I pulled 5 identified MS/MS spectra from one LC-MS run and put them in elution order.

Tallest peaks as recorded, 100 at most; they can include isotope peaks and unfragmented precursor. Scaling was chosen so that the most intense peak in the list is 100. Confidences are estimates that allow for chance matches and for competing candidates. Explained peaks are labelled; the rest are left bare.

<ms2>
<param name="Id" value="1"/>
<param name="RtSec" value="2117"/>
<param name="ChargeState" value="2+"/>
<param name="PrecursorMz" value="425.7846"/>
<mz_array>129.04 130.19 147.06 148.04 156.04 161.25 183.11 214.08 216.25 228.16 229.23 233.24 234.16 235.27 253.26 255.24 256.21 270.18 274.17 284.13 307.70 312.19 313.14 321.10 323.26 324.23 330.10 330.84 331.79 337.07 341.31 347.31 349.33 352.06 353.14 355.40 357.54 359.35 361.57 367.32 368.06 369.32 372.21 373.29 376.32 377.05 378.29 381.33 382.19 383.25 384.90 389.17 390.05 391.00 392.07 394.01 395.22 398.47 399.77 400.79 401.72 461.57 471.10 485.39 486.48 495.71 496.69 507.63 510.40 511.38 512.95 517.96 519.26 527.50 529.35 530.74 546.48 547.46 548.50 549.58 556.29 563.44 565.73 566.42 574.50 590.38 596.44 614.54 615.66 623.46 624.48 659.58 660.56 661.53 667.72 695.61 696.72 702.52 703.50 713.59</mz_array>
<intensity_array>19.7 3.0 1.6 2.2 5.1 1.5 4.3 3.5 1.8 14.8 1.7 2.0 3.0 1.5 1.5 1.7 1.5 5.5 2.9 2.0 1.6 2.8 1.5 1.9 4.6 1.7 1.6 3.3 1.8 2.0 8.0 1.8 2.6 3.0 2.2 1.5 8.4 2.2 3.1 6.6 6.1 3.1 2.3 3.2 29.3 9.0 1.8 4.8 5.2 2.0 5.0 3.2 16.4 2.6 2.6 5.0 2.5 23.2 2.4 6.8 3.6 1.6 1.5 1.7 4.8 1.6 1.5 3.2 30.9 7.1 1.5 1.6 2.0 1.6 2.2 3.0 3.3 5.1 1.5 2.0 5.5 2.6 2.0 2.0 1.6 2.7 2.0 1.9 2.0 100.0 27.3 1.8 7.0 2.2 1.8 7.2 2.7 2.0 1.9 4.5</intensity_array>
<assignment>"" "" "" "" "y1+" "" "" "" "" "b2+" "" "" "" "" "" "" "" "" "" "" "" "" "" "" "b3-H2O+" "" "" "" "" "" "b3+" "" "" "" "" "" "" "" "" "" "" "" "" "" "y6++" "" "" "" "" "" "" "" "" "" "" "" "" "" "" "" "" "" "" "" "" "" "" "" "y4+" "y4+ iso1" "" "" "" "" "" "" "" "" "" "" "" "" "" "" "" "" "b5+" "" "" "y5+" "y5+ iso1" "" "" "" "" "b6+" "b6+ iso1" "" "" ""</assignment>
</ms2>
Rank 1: VKLVRVH 0.98
Chemical formula: C39H71N13O8
Calculated mass: 849.5549 Da
Mass error: -0.2 ppm
Explained intensity: 44%
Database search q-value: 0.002
Observed mass: 849.555 Da

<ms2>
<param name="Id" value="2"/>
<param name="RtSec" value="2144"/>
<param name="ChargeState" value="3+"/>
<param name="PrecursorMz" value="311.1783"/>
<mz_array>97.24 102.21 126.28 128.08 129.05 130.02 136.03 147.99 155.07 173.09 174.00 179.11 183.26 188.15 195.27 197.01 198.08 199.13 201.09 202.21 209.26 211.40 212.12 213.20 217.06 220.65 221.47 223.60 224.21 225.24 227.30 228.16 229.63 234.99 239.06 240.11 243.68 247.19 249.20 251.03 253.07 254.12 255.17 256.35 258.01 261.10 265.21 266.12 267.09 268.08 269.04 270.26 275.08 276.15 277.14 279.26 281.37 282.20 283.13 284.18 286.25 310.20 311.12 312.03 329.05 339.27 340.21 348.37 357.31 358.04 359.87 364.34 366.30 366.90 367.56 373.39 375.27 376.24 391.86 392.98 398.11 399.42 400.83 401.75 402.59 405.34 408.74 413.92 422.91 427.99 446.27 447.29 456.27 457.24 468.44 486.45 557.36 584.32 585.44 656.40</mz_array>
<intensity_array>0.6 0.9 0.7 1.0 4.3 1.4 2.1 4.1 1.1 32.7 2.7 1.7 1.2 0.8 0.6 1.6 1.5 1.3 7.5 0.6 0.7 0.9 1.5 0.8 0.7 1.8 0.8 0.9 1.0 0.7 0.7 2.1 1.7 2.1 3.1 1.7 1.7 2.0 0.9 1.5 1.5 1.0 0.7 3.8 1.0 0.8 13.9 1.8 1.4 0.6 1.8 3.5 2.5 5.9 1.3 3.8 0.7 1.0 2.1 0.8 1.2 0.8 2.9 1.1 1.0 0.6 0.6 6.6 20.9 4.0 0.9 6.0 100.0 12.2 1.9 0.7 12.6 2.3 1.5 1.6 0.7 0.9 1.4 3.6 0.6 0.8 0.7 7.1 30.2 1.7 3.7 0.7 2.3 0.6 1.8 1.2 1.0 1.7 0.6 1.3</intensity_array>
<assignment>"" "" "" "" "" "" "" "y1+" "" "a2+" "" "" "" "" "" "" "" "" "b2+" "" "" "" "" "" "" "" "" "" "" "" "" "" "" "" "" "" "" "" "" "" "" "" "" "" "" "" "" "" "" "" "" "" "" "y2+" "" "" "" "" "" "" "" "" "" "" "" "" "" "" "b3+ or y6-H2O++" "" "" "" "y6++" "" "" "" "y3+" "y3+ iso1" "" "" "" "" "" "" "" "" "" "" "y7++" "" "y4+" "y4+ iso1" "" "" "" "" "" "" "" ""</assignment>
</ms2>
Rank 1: SLREAVKE 0.99
Chemical formula: C39H70N12O14
Calculated mass: 930.5134 Da
Mass error: -0.4 ppm
Explained intensity: 57%
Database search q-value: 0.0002
Observed mass: 930.513 Da

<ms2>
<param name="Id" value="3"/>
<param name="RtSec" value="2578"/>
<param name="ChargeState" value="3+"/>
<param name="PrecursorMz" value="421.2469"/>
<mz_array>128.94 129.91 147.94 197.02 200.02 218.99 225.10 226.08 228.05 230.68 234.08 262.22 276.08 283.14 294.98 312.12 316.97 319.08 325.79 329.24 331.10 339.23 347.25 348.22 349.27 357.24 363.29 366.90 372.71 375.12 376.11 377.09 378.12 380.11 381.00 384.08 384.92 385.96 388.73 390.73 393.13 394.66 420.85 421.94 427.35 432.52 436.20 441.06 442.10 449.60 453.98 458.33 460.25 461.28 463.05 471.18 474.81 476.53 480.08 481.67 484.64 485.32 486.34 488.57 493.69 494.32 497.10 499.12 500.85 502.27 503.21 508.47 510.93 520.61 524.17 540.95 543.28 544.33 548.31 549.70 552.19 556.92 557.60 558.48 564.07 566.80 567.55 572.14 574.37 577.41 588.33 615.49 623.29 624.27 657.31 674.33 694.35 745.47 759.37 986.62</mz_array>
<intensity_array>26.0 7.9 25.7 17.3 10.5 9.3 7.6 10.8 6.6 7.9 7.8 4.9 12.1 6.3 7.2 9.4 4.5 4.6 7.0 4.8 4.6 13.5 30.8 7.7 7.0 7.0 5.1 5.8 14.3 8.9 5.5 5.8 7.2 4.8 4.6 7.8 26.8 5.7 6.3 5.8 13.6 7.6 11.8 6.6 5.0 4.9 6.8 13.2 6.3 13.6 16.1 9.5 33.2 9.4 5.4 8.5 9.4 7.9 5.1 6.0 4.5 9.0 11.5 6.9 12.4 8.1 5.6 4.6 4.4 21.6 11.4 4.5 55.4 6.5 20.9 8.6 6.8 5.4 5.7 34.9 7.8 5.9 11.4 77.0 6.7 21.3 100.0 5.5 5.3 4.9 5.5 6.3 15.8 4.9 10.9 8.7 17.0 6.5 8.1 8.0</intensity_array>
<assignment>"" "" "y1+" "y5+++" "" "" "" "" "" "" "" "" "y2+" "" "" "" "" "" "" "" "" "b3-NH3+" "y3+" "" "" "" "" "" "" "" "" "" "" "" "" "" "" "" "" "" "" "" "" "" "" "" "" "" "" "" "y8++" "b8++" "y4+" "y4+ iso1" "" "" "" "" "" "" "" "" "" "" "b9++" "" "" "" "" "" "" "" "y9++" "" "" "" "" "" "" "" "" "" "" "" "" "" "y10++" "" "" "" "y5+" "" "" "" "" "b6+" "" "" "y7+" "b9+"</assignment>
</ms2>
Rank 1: KINFGNKLAKE 0.99
Chemical formula: C57H96N16O16
Calculated mass: 1260.7190 Da
Mass error: -0.1 ppm
Explained intensity: 31%
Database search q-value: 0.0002
Observed mass: 1260.719 Da

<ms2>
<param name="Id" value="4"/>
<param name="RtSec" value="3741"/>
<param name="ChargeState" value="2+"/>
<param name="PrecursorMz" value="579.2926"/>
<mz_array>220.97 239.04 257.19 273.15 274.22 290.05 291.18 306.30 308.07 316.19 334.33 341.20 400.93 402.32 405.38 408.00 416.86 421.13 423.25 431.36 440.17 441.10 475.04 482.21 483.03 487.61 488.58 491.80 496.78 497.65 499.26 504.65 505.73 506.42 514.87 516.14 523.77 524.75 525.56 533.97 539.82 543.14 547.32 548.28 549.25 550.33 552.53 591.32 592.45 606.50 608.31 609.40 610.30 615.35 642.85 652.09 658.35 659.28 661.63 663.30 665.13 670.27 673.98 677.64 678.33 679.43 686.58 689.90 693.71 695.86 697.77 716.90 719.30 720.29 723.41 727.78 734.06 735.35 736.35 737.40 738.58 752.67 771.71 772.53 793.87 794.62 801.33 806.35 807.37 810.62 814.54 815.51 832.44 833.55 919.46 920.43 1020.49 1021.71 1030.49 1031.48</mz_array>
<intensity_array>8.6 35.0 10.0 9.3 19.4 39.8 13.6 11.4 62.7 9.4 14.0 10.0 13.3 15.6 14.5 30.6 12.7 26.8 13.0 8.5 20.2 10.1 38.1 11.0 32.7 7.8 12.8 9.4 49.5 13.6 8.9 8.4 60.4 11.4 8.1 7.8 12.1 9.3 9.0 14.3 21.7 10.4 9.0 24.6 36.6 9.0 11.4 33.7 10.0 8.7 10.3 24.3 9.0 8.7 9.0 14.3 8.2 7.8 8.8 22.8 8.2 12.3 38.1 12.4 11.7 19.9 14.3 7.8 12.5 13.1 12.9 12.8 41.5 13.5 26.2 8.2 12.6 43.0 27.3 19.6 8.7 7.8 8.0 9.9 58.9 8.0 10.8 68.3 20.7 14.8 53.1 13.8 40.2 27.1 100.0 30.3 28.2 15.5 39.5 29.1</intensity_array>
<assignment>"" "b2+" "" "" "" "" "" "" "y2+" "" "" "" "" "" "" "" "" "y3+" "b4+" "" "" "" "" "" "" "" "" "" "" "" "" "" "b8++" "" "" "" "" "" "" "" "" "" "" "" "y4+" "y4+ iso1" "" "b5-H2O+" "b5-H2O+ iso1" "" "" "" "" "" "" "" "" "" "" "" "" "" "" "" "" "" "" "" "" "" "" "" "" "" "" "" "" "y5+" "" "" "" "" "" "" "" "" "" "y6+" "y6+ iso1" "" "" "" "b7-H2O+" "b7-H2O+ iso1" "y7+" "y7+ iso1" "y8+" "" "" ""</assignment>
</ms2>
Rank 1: HTIAWKLC(cam)E 0.99
Chemical formula: C52H80N14O14S
Calculated mass: 1156.5699 Da
Mass error: +0.6 ppm
Explained intensity: 32%
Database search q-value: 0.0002
Observed mass: 1156.571 Da

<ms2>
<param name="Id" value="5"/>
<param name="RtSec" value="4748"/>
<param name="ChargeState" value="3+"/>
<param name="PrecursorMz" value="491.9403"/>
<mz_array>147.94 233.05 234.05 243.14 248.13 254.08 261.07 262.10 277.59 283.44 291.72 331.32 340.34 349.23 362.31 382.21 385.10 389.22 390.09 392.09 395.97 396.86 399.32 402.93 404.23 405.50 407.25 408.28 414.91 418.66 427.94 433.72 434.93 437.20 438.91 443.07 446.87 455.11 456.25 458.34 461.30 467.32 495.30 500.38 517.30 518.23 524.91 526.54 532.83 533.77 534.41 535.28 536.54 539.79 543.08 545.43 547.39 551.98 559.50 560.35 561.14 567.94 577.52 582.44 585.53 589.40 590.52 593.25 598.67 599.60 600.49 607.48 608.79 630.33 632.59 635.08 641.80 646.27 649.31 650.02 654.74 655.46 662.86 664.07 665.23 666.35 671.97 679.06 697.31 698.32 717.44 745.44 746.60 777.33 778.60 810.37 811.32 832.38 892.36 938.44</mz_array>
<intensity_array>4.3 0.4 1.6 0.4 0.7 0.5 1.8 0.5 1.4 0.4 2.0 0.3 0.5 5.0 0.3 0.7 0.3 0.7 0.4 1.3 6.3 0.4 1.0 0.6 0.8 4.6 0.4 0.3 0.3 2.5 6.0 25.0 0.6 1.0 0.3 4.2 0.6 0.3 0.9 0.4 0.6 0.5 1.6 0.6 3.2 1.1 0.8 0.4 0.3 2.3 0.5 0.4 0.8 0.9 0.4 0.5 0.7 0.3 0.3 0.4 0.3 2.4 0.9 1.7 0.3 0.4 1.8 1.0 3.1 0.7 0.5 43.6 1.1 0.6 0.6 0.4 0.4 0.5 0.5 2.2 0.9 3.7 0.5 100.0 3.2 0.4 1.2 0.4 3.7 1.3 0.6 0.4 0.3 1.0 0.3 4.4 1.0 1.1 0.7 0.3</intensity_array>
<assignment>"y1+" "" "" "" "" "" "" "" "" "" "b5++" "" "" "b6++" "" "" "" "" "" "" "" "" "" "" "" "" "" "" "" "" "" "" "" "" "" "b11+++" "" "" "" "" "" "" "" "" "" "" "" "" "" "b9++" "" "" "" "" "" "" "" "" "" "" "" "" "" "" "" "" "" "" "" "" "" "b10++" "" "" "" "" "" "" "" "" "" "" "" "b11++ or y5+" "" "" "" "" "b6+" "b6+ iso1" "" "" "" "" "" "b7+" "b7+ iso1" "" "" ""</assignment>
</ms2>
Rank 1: PRQISDIKQFLE 0.99
Chemical formula: C66H108N18O20
Calculated mass: 1472.7987 Da
Mass error: +0.2 ppm
Explained intensity: 60%
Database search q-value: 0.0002
Observed mass: 1472.799 Da

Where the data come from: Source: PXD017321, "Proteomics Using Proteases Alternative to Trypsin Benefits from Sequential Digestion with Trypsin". Organism(s): Schizosaccharomyces pombe OY26. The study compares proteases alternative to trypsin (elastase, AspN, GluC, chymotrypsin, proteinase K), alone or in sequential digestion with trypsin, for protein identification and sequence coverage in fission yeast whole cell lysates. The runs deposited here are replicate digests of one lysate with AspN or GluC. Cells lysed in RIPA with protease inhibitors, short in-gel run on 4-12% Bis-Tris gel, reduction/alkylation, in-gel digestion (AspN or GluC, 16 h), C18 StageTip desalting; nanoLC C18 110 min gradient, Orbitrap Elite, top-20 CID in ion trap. Sample details: strain: oy26; material: whole cell lysate; extract: in-gel digest with GluC. The digestion used Glu-C. How were the spectra acquired? On LTQ Orbitrap Elite, using CID. Fragment m/z values are accurate only to about 0.5.